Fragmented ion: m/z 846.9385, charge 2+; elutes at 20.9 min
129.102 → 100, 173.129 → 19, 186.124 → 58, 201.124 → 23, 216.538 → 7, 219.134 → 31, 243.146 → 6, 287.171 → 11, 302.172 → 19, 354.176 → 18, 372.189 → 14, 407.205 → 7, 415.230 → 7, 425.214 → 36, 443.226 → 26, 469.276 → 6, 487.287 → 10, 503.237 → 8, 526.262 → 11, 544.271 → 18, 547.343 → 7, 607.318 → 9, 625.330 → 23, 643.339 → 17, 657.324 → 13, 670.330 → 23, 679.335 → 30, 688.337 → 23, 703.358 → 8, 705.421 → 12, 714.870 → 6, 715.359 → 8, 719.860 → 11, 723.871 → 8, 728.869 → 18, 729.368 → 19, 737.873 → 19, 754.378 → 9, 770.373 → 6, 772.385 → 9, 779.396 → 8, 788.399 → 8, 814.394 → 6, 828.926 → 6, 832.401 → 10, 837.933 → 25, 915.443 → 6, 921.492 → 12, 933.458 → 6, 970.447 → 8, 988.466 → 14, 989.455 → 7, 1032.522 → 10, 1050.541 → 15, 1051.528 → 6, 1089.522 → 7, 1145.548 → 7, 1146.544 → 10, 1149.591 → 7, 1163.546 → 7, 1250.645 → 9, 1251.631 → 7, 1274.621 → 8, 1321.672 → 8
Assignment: EGGKATVETDTGKTVTV
Probability: 0.99
Mods: none | Monoisotopic mass: 1691.8578 Da | Error: +2.8 ppm | Cleavages seen: 12 of 16 | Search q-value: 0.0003 | Precursor neutral mass: 1691.862 Da | Order not shown by the fragments: E1-K4, T9-D10
Ions assigned: 186.124 int. GK, 425.214 b5-H2O, 219.134 y2, 679.335 b14-H2O(2+), 443.226 b5, 837.933 precursor-H2O(2+), 201.124 y2-H2O, 625.330 b7-H2O, 688.337 b14(2+), 302.172 int. TVT, 729.368 b15-NH3(2+), 737.873 b15(2+), 728.869 b15-H2O(2+), 354.176 b4-H2O, 544.271 b6, 643.339 b7, 1050.541 y10, 372.189 b4, 988.466 b10, 921.492 y9, 705.421 y7, 526.262 b6-H2O, 287.171 int. TGK, 1032.522 y10-H2O, 1146.544 b12, 772.385 b8, 1250.645 y12, 754.378 b8-H2O, 1321.672 y13, 779.396 b16-H2O(2+), 788.399 b16(2+), 1274.621 b13, 970.447 b10-H2O, 547.343 y5, 1149.591 y11, 415.230 a5, 1089.522 b11, 243.146 int. GGK

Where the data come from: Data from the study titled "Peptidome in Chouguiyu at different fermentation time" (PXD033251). The sample comes from Siniperca chuatsi. The sample: material: fermented fish (Chouguiyu); treatment: spontaneous fermentation; time: 8 days fermentation; extract: peptide extract (0.01 M HCl, ethanol deproteinised). No protease was added before measurement. MS/MS on Q Exactive HF, fragmentation by HCD.